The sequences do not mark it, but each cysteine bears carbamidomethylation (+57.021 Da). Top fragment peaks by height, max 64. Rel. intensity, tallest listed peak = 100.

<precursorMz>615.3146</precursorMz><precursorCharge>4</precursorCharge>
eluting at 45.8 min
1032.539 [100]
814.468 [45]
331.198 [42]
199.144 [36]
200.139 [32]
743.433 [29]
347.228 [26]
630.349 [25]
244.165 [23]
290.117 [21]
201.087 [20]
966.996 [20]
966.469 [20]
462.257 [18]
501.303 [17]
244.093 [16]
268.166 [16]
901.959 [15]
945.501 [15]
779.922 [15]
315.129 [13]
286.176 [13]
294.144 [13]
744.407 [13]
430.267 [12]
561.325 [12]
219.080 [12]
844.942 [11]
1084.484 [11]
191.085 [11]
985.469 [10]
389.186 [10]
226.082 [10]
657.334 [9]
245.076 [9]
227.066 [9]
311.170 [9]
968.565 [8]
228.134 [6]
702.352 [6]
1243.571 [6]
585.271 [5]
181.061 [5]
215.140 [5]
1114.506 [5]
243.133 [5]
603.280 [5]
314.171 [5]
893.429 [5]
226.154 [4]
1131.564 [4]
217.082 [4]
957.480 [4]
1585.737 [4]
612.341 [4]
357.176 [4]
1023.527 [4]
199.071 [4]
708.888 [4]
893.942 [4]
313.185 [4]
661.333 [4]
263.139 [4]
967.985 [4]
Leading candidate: VAENIEDEAALRAEEEKVDSIK
Probability correct: 90%
Mods: none | Calculated monoisotopic mass: 2457.2235 Da | Matched intensity: 15% | Protein: Trichohyalin-plectin-homology domain-containing protein (LMXM_13_1110, E9APD5) | Position in protein: 278-299 | Taxon: Leishmania mexicana | Observed mass: 2457.229 Da | Stretches of unproven order: V1-I5, D7-E8, L11-K17, S20-K22
Assignments:
347.23,y3
966.47,y17²⁺
462.26,y4
901.96,y16²⁺
779.92,y14²⁺
744.41,y13²⁺
561.33,y5
957.48,y17-H2O²⁺
708.89,y12²⁺
Looks chimeric with: VVSMAIEAVSPK [z=2] - b2 199.14, y2 244.17, b3 286.18, y3 331.20, y4 430.27, y5 501.30, y6 630.35, y7 743.43, y8 814.47, y9 945.50, y10 1032.54

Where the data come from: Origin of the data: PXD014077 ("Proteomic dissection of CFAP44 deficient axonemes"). Sample origin: Leishmania mexicana MHOM/GT/2001/U1103. The study asks how loss of the axonemal protein CFAP44 changes the protein composition of the Leishmania mexicana flagellar axoneme. Flagellar skeletons were purified from CFAP44 knockout promastigotes and the parental Cas9 T7 line and compared by label-free quantitative proteomics. Sample conditions: strain: MHOM/GT/2001/U1103 Cas9 T7; material: flagellar skeletons (axonemes) of promastigotes; genotype: parental (Cas9 T7); extract: detergent- and salt-insoluble flagellar skeleton fraction. Protease for the digest: trypsin. Fragmentation was carried out by HCD, with Q Exactive as the instrument.